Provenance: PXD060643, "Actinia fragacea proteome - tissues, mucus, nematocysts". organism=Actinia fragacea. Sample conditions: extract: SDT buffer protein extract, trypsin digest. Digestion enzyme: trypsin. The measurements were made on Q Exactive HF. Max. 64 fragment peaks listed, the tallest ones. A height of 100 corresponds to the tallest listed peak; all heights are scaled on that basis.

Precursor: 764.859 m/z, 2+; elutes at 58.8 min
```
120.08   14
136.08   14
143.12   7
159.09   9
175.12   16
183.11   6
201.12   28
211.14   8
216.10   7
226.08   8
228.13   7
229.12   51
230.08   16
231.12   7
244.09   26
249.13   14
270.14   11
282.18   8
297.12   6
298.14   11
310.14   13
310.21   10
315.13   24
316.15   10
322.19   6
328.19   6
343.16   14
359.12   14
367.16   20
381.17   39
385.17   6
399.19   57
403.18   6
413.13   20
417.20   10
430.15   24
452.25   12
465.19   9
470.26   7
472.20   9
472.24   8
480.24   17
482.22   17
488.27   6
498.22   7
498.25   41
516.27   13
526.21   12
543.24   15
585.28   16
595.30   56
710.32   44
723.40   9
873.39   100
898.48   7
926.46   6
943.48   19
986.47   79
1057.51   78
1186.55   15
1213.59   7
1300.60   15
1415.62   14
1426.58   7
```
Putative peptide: IDNEALYDIC(cam)FR (99%)
Modified residues: carbamidomethylation on C10 | Share of listed intensity explained: 61% | Bond coverage: 11 of 11 | Specificity: one end was not made by the enzyme | Residues whose order the peaks leave open: none
What each peak is:
175.12 → y1 +R
322.19 → y2 +F
482.22 → y3 +C(cam)
595.30 → y4 +I
710.32 → y5 +D
873.39 → y6 +Y
986.47 → y7 +L
1057.51 → y8 +A
1186.55 → y9 +E
1300.60 → y10 +N
1415.62 → y11 +D
229.12 → b2 +ID
343.16 → b3 +N
472.20 → b4 +E
543.24 → b5 +A
465.19 → y3-NH3
526.21 → b5-NH3
201.12 → a2
216.10 → int NE-CO
226.08 → int NE-H2O
230.08 → int DN
244.09 → int NE
297.12 → int NEA-H2O
315.13 → int NEA
359.12 → int DNE
430.15 → int DNEA
120.08 → immonium F
136.08 → immonium Y